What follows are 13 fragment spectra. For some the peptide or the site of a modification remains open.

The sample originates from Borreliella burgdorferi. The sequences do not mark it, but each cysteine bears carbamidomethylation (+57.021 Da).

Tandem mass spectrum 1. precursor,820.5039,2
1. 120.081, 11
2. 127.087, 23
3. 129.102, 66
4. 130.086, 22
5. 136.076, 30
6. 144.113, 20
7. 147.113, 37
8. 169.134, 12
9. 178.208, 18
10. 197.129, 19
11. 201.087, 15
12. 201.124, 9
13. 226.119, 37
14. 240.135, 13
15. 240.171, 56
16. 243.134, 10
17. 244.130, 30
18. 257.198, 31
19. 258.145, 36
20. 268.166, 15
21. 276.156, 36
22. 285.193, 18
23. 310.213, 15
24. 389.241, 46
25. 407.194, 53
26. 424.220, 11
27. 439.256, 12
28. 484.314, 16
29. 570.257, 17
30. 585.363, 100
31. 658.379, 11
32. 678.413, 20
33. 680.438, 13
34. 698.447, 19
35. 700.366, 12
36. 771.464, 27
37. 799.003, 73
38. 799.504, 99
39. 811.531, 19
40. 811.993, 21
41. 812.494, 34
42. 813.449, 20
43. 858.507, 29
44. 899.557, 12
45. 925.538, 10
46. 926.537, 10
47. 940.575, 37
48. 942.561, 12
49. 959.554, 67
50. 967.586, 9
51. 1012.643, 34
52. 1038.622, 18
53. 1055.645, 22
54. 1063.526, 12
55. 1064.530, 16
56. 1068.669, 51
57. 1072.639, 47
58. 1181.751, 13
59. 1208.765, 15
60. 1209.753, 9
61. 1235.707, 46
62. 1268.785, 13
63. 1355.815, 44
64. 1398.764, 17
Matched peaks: nothing assigned
What it could be: unknown

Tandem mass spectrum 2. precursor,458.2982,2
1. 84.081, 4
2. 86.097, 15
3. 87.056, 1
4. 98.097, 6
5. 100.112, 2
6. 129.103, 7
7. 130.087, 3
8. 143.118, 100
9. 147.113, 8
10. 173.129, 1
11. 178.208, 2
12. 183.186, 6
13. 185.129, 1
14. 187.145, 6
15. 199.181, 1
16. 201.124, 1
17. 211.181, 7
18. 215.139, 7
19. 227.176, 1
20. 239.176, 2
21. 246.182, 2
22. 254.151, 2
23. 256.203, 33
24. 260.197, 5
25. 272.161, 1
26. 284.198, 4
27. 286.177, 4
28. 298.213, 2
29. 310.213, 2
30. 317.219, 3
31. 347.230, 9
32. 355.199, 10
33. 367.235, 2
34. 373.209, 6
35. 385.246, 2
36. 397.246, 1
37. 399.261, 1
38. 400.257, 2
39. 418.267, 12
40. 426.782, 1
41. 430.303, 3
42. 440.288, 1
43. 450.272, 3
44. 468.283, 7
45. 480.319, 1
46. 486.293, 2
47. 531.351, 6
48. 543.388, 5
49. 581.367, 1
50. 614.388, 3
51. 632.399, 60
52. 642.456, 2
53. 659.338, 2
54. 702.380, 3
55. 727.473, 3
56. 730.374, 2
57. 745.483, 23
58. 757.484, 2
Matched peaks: nothing assigned
What it could be: unassigned

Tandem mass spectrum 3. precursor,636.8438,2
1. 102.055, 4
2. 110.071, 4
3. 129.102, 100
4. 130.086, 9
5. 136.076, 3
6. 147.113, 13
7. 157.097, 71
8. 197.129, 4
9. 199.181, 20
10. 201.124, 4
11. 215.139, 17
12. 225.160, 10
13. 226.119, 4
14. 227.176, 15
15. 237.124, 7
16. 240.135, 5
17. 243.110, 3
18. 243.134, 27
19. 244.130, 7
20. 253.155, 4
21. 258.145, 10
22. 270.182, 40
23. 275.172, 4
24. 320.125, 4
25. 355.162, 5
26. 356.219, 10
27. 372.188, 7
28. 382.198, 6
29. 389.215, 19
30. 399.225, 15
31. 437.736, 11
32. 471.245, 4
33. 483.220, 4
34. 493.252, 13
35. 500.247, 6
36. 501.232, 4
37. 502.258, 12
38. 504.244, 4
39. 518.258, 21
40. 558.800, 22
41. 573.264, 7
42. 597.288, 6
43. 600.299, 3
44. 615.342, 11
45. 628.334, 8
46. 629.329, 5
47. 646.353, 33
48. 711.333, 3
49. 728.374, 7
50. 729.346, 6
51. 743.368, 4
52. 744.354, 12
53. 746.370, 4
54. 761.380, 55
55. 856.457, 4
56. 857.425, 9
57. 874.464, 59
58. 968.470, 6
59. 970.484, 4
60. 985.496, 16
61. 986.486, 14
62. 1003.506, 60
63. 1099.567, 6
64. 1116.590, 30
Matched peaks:
m/z 147.113: y1 +K
m/z 275.172: y2 +Q
m/z 389.215: y3 +N
m/z 518.258: y4 +E
m/z 646.353: y5 +K
m/z 761.380: y6 +D
m/z 874.464: y7 +I
m/z 437.736: y7++
m/z 1003.506: y8 +E
m/z 502.258: y8++
m/z 1116.590: y9 +L
m/z 558.800: y9++
m/z 129.102: y1-H2O
m/z 130.086: y1-NH3
m/z 258.145: y2-NH3
m/z 372.188: y3-NH3
m/z 500.247: y4-H2O
m/z 501.232: y4-NH3
m/z 629.329: y5-NH3
m/z 743.368: y6-H2O
m/z 744.354: y6-NH3
m/z 856.457: y7-H2O
m/z 985.496: y8-H2O
m/z 986.486: y8-NH3
m/z 493.252: y8-H2O++
m/z 1099.567: y9-NH3
m/z 215.139: internal LE-CO
m/z 243.110: internal NQ
m/z 243.134: internal LE
m/z 244.130: internal DK
m/z 356.219: internal LEI
m/z 471.245: internal LEID
m/z 102.055: Imm-E
What it could be:
- (ac)-ILEIDKENQK with an M+1 precursor	very likely, 90%

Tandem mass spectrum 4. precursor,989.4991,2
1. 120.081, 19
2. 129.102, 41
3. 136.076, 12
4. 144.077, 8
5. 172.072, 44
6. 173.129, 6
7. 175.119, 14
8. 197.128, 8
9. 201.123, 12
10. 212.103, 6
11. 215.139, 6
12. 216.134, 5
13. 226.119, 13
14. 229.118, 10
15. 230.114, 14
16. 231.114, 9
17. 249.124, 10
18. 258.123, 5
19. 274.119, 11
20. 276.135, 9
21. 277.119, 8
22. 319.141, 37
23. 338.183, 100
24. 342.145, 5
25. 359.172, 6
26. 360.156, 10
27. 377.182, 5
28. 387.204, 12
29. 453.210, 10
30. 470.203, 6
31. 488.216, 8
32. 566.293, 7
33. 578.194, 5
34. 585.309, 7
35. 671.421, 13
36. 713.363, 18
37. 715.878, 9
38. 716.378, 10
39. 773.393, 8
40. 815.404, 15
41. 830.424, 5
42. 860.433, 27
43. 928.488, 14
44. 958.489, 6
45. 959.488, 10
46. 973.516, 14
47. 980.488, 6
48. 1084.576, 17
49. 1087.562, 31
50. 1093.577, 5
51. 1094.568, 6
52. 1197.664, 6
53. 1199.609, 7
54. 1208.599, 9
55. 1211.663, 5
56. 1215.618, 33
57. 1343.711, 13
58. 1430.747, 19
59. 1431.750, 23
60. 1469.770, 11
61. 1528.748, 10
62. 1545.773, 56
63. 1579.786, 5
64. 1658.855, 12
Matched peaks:
m/z 175.119: y1 +R
m/z 338.183: y2 +Y
m/z 453.210: y3 +D
m/z 566.293: y4 +L
m/z 713.363: y5 +F
m/z 860.433: y6 +F
m/z 973.516: y7 +L
m/z 1087.562: y8 +N
m/z 1215.618: y9 +Q
m/z 1343.711: y10 +K
m/z 1430.747: y11 +S
m/z 715.878: y11++
m/z 1545.773: y12 +D
m/z 773.393: y12++
m/z 1658.855: y13 +I
m/z 1528.748: y12-NH3
m/z 980.488: prec-NH3++
m/z 201.123: internal ID-CO
m/z 216.134: internal SK
m/z 229.118: internal ID
m/z 120.081: Imm-F
m/z 136.076: Imm-Y
m/z 716.378: y11++ 13C
m/z 1431.750: y11 13C
What it could be:
- (ac)-Q(deam)FIDSKQNLFFLDYR with an M+1 precursor	toss-up, 60%
- (ac)-QFIDSKQNLFFLDYR with an M+2 precursor	long shot, 30%
Deamidation and a 13C precursor both add about 1 Da.

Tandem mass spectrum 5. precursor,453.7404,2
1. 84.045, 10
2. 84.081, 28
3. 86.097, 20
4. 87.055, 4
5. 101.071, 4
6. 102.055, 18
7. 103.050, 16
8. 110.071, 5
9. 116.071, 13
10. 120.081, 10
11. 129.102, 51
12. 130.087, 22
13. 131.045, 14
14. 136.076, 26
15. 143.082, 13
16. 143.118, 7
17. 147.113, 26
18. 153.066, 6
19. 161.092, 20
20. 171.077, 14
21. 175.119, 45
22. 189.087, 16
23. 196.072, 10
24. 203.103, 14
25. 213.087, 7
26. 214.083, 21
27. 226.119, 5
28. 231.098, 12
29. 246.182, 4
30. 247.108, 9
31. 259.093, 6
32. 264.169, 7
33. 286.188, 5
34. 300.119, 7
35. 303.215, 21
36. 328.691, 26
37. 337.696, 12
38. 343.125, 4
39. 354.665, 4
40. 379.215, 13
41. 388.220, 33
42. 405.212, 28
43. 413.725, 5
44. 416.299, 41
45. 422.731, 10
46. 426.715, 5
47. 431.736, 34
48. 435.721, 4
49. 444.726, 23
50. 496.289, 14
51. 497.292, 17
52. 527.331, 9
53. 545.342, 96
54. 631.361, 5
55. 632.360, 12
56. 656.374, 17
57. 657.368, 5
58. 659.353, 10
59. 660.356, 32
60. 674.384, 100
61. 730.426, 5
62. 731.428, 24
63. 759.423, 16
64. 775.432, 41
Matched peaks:
m/z 175.119: y1 +R
m/z 303.215: y2 +K
m/z 416.299: y3 +L
m/z 545.342: y4 +E
m/z 674.384: y5 +E
m/z 337.696: y5++
m/z 775.432: y6 +T
m/z 388.220: y6++
m/z 231.098: b2 +(ac)-ST
m/z 286.188: y2-NH3
m/z 527.331: y4-H2O
m/z 264.169: y4-H2O++
m/z 656.374: y5-H2O
m/z 328.691: y5-H2O++
m/z 379.215: y6-H2O++
m/z 213.087: b2-H2O
m/z 102.055: a1
m/z 203.103: a2
m/z 259.093: internal EE
m/z 84.045: Imm-E-H2O
m/z 84.081: Imm-K-NH3
m/z 86.097: Imm-L/I
m/z 657.368: y5-H2O 13C
What it could be:
- (ac)-STEELKR with an M+2 precursor	very likely, 90%

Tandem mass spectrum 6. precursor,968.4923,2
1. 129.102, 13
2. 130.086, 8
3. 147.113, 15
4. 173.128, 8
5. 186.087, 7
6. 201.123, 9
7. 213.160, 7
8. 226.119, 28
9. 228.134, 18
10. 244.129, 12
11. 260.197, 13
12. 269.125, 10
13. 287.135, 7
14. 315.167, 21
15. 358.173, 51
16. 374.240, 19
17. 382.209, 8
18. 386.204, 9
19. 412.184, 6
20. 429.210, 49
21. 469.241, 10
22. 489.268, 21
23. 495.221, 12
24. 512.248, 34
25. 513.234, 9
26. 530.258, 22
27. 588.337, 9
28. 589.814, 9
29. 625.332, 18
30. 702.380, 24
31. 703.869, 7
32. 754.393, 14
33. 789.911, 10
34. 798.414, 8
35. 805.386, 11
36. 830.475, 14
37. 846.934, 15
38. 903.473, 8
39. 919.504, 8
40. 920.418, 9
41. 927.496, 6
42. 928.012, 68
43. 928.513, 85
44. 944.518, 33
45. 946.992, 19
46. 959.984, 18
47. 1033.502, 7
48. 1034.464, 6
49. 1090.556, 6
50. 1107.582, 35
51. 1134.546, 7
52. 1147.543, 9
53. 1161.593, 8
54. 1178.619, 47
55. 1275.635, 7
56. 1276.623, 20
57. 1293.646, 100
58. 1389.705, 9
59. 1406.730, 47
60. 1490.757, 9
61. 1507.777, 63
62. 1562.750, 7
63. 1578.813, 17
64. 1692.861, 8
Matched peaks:
m/z 147.113: y1 +K
m/z 260.197: y2 +I
m/z 374.240: y3 +N
m/z 489.268: y4 +D
m/z 588.337: y5 +V
m/z 702.380: y6 +N
m/z 830.475: y7 +K
m/z 944.518: y8 +N
m/z 1107.582: y9 +Y
m/z 1178.619: y10 +A
m/z 589.814: y10++
m/z 1293.646: y11 +D
m/z 1406.730: y12 +I
m/z 703.869: y12++
m/z 1507.777: y13 +T
m/z 754.393: y13++
m/z 1578.813: y14 +A
m/z 789.911: y14++
m/z 1562.750: b14
m/z 129.102: y1-H2O
m/z 130.086: y1-NH3
m/z 927.496: y8-NH3
m/z 1090.556: y9-NH3
m/z 1161.593: y10-NH3
m/z 1275.635: y11-H2O
m/z 1276.623: y11-NH3
m/z 1389.705: y12-NH3
m/z 1490.757: y13-NH3
m/z 959.984: prec-NH3++
m/z 228.134: internal NI
What it could be:
- (ac)-SLN(deam)ATIDAYNKNVDNIK	very likely, 90%

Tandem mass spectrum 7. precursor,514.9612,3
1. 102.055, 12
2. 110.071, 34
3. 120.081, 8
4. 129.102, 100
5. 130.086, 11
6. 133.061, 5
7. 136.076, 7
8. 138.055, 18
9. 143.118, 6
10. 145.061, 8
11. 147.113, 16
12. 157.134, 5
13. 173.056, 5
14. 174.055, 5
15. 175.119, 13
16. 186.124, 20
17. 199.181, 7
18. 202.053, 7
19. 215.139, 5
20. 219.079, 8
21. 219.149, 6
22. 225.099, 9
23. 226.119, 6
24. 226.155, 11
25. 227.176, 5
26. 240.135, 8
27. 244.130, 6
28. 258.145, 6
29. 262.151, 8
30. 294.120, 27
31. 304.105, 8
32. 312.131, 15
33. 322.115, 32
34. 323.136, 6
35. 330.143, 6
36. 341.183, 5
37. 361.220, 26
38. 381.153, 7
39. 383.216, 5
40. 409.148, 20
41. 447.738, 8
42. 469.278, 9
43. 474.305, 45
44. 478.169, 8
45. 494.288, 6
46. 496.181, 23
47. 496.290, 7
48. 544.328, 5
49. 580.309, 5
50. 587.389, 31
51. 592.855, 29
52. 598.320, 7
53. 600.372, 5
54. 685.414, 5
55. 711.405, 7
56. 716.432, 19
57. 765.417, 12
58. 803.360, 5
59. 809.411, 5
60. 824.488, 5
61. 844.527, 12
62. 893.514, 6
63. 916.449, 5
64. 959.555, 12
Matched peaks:
m/z 175.119: y1 +R
m/z 262.151: y2 +S
m/z 361.220: y3 +V
m/z 474.305: y4 +L
m/z 587.389: y5 +I
m/z 716.432: y6 +E
m/z 844.527: y7 +K
m/z 959.555: y8 +D
m/z 544.328: y9++ +K
m/z 592.855: y10++ +P
m/z 685.414: y12++ +GK
m/z 341.183: internal PKD
m/z 469.278: internal KPKD
m/z 598.320: internal PKDKE
m/z 711.405: internal PKDKEI
m/z 102.055: Imm-E
What it could be:
- (ac)-EGKPKDKEILVSR with an M+2 precursor	very likely, 90%

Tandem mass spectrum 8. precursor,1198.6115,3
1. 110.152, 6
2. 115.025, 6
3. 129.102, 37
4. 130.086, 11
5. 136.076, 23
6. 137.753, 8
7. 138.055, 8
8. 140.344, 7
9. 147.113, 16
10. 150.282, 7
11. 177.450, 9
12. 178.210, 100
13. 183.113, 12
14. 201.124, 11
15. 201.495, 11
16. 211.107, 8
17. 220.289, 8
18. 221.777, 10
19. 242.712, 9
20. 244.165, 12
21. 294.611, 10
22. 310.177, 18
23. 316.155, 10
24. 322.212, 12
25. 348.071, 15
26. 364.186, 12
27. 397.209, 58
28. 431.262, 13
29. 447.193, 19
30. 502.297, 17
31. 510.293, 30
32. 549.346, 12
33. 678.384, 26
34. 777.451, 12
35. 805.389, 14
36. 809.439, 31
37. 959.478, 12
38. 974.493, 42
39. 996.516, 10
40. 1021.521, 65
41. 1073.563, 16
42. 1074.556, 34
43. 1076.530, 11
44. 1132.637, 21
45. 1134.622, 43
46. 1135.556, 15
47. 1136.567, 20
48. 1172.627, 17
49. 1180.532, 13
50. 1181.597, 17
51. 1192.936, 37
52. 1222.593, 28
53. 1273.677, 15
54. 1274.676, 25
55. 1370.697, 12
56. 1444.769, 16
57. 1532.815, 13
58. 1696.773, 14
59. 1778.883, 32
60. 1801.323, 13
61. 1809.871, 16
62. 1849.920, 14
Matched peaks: nothing assigned
What it could be: unidentified

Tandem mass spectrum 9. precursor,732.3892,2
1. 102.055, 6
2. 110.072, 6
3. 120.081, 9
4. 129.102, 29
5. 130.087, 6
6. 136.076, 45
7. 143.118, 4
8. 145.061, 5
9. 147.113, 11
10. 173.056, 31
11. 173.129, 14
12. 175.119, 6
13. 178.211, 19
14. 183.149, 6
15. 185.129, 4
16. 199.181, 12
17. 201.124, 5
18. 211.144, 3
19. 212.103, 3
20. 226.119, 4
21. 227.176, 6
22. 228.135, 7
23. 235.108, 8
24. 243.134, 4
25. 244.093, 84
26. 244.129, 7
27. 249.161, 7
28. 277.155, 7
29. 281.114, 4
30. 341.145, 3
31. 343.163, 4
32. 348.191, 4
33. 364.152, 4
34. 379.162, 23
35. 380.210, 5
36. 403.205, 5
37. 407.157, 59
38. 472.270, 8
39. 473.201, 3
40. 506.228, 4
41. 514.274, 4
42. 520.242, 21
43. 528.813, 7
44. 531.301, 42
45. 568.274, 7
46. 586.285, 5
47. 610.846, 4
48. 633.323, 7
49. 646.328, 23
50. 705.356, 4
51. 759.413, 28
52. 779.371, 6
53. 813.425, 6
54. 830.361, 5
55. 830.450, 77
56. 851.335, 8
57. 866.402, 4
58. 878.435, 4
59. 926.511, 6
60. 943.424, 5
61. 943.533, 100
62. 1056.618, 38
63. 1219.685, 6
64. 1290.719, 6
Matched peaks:
m/z 175.119: y1 +R
m/z 403.205: y3 +NN
m/z 531.301: y4 +K
m/z 646.328: y5 +D
m/z 759.413: y6 +I
m/z 380.210: y6++
m/z 830.450: y7 +A
m/z 943.533: y8 +L
m/z 472.270: y8++
m/z 1056.618: y9 +I
m/z 528.813: y9++
m/z 1219.685: y10 +Y
m/z 1290.719: y11 +A
m/z 514.274: y4-NH3
m/z 813.425: y7-NH3
m/z 926.511: y8-NH3
m/z 185.129: internal LA
m/z 199.181: internal IL-CO
m/z 227.176: internal IL
m/z 235.108: internal AY
m/z 244.129: internal DK
m/z 249.161: internal YI-CO
m/z 277.155: internal YI
m/z 348.191: internal AYI
m/z 102.055: Imm-E
m/z 136.076: Imm-Y
What it could be:
- (ac)-EAYILAIDKNNR with an M+2 precursor	near certain, 99%

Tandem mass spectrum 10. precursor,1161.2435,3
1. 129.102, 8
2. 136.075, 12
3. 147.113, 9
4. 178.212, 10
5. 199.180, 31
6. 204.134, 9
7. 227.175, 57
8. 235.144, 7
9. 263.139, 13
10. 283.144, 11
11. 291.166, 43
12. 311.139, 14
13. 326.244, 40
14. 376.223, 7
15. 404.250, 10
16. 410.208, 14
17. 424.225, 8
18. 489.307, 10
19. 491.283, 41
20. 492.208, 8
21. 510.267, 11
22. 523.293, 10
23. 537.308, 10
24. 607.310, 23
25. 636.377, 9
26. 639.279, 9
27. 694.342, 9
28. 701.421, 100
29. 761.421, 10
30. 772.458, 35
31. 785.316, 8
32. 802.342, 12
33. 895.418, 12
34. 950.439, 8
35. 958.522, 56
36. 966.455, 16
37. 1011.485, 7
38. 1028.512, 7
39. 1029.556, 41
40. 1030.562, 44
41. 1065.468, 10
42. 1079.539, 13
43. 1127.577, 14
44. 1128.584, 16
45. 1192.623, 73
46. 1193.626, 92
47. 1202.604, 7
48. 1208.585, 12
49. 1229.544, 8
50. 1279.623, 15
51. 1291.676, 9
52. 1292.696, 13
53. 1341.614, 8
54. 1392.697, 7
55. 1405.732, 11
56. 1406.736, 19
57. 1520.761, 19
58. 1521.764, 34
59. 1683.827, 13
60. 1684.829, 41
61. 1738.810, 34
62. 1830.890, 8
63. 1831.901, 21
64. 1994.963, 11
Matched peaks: nothing assigned
What it could be: unknown

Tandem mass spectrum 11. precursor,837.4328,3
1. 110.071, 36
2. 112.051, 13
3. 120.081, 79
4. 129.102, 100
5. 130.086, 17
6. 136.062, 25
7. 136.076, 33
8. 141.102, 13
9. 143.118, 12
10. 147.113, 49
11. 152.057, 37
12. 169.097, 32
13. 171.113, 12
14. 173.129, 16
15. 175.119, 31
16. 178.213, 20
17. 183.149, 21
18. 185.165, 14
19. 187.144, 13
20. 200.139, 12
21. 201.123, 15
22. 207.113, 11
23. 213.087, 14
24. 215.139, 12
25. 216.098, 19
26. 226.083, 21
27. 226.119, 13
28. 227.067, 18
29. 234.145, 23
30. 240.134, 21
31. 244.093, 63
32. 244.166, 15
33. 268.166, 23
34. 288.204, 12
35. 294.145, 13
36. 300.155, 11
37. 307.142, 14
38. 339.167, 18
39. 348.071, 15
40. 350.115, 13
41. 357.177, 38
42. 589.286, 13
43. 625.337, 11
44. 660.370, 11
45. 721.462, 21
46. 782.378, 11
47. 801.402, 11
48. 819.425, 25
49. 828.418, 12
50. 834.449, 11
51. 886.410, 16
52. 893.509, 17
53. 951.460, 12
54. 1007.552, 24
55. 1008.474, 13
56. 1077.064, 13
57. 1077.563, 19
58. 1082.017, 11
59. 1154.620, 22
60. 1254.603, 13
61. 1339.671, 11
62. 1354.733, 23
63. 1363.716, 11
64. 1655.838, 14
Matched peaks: nothing assigned
What it could be: no peptide assigned

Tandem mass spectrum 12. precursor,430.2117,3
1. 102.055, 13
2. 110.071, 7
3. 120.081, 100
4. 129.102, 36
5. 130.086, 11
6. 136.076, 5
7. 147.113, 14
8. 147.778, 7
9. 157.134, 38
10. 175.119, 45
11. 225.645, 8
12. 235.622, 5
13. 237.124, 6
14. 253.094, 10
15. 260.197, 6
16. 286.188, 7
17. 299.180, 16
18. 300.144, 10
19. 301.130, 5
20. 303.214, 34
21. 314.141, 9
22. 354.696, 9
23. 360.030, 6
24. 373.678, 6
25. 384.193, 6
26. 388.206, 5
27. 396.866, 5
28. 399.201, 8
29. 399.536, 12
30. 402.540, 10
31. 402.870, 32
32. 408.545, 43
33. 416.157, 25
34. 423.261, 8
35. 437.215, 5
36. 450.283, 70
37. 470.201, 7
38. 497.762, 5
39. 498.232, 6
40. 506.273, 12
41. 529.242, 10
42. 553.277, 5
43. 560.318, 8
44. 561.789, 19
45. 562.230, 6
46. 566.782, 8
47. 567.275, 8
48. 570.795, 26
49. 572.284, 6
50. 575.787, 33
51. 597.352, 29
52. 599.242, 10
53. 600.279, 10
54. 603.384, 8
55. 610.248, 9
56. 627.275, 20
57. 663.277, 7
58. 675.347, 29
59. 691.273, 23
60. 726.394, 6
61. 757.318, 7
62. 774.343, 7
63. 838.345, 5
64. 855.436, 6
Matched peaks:
m/z 175.119: y1 +R
m/z 303.214: y2 +K
m/z 450.283: y3 +F
m/z 225.645: y3++
m/z 597.352: y4 +F
m/z 299.180: y4++
m/z 726.394: y5 +E
m/z 855.436: y6 +E
m/z 506.273: y7++ +R
m/z 570.795: y8++ +E
m/z 562.230: b4
m/z 691.273: b5 +E
m/z 838.345: b6 +F
m/z 286.188: y2-NH3
m/z 354.696: y5-H2O++
m/z 497.762: y7-NH3++
m/z 561.789: y8-H2O++
m/z 416.157: b3-NH3
m/z 498.232: b4-CH4SO
m/z 627.275: b5-CH4SO
m/z 774.343: b6-CH4SO
m/z 663.277: a5
m/z 408.545: prec-CH4SO+++
m/z 102.055: Imm-E
m/z 120.081: Imm-F
What it could be:
- M(ox)EREEFFKR with an M+1 precursor	near certain, 99%

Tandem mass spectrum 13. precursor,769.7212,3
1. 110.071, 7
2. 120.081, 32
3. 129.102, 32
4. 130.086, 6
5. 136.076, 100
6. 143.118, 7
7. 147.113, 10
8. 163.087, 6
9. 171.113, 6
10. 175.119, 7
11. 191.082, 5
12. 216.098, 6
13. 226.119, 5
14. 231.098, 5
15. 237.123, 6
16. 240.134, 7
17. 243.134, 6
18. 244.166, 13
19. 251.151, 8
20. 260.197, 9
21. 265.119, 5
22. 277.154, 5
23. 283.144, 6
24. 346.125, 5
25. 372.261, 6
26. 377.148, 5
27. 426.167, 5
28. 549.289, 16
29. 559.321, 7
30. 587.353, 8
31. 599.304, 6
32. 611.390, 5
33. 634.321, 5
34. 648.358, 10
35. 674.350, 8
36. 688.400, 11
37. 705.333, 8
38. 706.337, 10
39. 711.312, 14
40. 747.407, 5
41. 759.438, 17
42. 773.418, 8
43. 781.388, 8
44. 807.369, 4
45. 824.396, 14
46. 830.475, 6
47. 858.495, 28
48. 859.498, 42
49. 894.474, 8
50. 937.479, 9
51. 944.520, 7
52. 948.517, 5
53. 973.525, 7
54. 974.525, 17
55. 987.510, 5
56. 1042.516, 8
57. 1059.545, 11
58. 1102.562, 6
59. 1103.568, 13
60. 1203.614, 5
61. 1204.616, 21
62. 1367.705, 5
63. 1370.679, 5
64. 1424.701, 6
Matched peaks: nothing assigned
What it could be: none found